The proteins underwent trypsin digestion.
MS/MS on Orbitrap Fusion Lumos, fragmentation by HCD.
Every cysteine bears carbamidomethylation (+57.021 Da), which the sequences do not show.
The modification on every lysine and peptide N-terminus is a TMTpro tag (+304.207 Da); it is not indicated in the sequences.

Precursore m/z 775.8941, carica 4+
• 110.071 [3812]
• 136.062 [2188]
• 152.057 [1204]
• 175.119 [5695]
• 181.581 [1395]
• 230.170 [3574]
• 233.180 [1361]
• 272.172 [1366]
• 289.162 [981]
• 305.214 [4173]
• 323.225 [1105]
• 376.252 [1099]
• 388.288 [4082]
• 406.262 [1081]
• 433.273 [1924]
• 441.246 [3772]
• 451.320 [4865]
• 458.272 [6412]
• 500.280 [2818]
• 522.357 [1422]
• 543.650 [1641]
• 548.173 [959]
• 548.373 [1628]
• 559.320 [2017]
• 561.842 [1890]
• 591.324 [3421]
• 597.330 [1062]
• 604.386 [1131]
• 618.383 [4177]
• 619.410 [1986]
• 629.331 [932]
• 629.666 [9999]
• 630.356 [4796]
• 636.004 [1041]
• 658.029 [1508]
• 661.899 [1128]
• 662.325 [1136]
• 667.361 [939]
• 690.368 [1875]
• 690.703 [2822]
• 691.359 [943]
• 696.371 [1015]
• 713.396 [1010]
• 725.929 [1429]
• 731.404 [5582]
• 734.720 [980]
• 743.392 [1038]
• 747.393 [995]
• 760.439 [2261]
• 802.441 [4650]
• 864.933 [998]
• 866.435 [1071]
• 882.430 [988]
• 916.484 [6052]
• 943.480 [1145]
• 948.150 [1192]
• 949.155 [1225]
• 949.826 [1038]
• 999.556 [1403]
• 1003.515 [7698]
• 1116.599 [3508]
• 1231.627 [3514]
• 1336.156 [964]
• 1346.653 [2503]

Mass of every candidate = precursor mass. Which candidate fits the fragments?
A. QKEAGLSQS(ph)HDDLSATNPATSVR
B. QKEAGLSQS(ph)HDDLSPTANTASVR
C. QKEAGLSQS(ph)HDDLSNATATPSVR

C

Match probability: 0.95
Peak labels:
- 110.07: Imm-H
- 175.12: y(1)+
- 305.21: intact tag
- 433.27: b(1)+
- 441.25: y(4)-NH3+
- 458.27: y(4)+
- 559.32: y(5)+
- 561.84: b(5)++
- 618.38: b(6)++
- 630.36: y(6)+
- 661.90: b(7)++
- 662.33: b(12)+++
- 713.40: y(7)-H2O+
- 725.93: b(8)++
- 731.40: y(7)+
- 760.44: b(9)-H3PO4++
- 802.44: y(8)+
- 916.48: y(9)+
- 1003.52: y(10)+
- 1116.60: y(11)+
- 1231.63: y(12)+
- 1346.65: y(13)+